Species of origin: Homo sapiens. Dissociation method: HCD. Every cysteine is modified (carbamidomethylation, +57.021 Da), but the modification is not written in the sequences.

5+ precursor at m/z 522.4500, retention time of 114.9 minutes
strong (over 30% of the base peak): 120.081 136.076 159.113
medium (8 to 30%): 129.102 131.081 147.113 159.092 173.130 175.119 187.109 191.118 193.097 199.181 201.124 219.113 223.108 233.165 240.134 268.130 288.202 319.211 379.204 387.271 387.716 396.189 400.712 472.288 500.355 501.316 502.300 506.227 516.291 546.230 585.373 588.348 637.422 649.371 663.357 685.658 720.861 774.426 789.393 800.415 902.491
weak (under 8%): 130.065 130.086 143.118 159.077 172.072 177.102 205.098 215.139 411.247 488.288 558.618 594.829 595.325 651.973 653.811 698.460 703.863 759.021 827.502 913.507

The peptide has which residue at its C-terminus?
R (arginine).

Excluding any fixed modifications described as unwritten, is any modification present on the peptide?
No, none to report.

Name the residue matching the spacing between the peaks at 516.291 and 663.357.
They sit 147.066 apart, and that matches phenylalanine (F) (residue mass 147.068).

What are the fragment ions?
175.119 y1 +R, 516.291 y4 +NQV, 663.357 y5 +F, 800.415 y6 +H, 400.712 y6++, 913.507 y7 +I, 720.861 y12++, 789.393 y13++ +H, 651.973 y16+++ +DNF, 685.658 y17+++ +T, 759.021 y19+++ +GY, 187.109 b2 +SV, 159.113 a2, 177.102 int. FG-CO, 205.098 int. FG, 120.081 immonium F, 136.076 immonium Y

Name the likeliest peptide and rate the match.
SVFGYTDNFHGGHFEIHFNQVR
Est. probability: 0.99

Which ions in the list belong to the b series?
b2.